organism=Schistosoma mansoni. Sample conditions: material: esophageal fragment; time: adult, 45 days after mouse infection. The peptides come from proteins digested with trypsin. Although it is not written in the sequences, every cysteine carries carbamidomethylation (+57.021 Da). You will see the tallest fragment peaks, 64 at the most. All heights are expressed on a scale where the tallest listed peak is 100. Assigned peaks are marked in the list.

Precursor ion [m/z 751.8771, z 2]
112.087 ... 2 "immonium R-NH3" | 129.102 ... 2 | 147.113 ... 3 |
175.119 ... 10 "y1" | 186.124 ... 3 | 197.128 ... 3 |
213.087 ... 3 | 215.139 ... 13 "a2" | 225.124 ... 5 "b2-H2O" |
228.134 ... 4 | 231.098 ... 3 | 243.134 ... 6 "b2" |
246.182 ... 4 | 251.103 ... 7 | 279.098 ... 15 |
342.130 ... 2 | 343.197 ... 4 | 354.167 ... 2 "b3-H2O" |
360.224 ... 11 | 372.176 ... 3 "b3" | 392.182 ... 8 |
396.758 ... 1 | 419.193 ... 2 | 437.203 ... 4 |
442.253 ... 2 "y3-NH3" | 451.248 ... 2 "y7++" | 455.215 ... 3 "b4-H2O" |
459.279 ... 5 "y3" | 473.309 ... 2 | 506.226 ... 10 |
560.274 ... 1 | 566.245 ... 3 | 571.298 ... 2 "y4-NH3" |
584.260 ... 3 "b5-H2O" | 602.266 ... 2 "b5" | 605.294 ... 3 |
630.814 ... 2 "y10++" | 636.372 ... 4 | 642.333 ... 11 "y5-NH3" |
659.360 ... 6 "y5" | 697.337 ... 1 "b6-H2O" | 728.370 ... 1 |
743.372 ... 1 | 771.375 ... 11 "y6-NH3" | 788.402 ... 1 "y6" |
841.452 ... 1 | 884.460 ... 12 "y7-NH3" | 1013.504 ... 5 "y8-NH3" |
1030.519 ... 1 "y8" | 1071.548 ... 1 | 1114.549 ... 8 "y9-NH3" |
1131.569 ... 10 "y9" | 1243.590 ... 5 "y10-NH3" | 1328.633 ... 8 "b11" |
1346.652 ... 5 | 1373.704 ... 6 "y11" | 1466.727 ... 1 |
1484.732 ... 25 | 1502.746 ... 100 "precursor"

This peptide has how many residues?
Its length is 12 residues.

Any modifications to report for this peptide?
Nope.

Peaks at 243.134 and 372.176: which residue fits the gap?
The observed gap, 129.042, agrees with the residue mass of glutamate (E), 129.043.

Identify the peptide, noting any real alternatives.
ELETELEAEQRR
Certainty: very high, 99%

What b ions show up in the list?
b2, b3, b5 and b11.

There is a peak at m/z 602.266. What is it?
The ion at m/z 602.266 is b5, corresponding to the first 5 residues (ELETE), charge 1+.

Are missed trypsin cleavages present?
1 left uncut: after R11.